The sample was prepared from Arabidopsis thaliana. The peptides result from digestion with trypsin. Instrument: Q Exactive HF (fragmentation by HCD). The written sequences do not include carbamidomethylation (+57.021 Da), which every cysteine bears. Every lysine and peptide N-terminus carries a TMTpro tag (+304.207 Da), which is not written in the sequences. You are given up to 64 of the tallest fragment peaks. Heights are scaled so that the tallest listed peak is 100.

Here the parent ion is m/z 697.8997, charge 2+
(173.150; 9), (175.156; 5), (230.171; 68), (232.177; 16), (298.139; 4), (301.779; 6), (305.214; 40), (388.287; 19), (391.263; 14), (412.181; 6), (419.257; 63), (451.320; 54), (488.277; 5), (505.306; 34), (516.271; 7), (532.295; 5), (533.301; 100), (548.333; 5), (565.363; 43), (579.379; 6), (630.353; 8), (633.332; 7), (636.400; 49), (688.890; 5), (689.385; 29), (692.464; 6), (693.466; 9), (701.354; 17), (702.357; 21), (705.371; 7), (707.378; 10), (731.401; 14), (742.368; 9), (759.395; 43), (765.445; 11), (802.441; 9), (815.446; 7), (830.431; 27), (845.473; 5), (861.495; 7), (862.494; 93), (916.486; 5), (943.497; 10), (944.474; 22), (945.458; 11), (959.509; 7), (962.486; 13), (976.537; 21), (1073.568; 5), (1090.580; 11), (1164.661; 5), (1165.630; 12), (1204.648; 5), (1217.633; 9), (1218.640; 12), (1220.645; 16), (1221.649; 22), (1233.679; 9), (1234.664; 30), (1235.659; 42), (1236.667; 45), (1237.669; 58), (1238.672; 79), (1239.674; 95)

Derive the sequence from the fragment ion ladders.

The precursor ion at m/z 697.8997 carries charge 2+, so its neutral mass is 1393.785 Da.

y series, read from the C-terminus, beginning at water plus a proton (19.018):
y1 451.320: +432.302 = K(+304.21)
y2 565.363: +114.043 = N
y3 636.400: +71.037 = A
y4 765.445: +129.045 = E
y5 862.494: +97.049 = P
y6 976.537: +114.043 = N
Interval from the last y ion to the full peptide (MH+): 418.26 = N with the terminal +304.21

b ions in order from the N-terminus, measured from a proton (1.007):
b1 419.257: +418.250 = N with the terminal +304.21
b2 533.301: +114.044 = N
b3 630.353: +97.052 = P
b4 759.395: +129.042 = E
b5 830.431: +71.036 = A
b6 944.474: +114.043 = N
What is left from the last b ion to MH+ less water: 432.31 = K(+304.21)

The matching sequence is NNPEANK, which has a calculated mass of 1393.781 Da.

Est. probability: 99%
Ion assignments:
298.139 int PEA
305.214 tag ion
391.263 a1
412.181 int NPEA
419.257 b1
451.320 y1
505.306 a2
516.271 b2-NH3
533.301 b2
548.333 y2-NH3
565.363 y2
630.353 b3
636.400 y3
688.890 precursor-H2O²⁺
689.385 precursor-NH3²⁺
731.401 a4
742.368 b4-NH3
759.395 b4
765.445 y4
802.441 a5
830.431 b5
845.473 y5-NH3
862.494 y5
916.486 a6
944.474 b6
959.509 y6-NH3
976.537 y6